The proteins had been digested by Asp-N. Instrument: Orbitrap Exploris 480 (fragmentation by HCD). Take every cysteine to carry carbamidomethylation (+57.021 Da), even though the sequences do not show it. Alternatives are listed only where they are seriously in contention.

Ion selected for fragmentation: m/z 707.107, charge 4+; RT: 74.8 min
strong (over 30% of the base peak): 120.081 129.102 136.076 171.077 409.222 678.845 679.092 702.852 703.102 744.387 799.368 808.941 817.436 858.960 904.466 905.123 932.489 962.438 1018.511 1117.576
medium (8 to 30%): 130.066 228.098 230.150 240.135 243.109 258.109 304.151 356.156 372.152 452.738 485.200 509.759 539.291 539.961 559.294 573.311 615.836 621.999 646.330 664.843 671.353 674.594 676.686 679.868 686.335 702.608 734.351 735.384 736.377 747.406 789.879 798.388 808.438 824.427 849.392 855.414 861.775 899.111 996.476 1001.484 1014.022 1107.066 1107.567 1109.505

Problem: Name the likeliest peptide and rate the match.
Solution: (+42.01)-AGGQEKWYFTKEQLVNSPSRKCGL
ID confidence: firm, 99%

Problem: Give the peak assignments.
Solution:
y7: 817.436
y7++: 409.222
y8: 904.466
y8++: 452.738
y9: 1018.511
y9++: 509.759
y10: 1117.576
y10++: 559.294
y11++: 615.836
y12++: 679.868
y13++: 744.387
y14++: 808.438
y14+++: 539.291
y15++: 858.960
y16++: 932.489
y16+++: 621.999
y17++: 1014.022
y18++: 1107.066
y23++++: 678.845
b2: 171.077
b3: 228.098
b4: 356.156
b5: 485.200
b7: 799.368
b8: 962.438
b9: 1109.505
b12++: 734.351
b13++: 798.388
y9-NH3: 1001.484
y12-NH3++: 671.353
y13-H2O++: 735.384
b17-NH3++: 996.476
prec-H2O++++: 702.608
prec-NH3++++: 702.852
TK internal: 230.150
GGQ internal: 243.109
QE internal: 258.109
GGQE internal: 372.152
immonium F: 120.081
immonium Y: 136.076
y23++++ isotope: 679.092
prec-NH3++++ isotope: 703.102
y14++ isotope: 808.941
y18++ isotope: 1107.567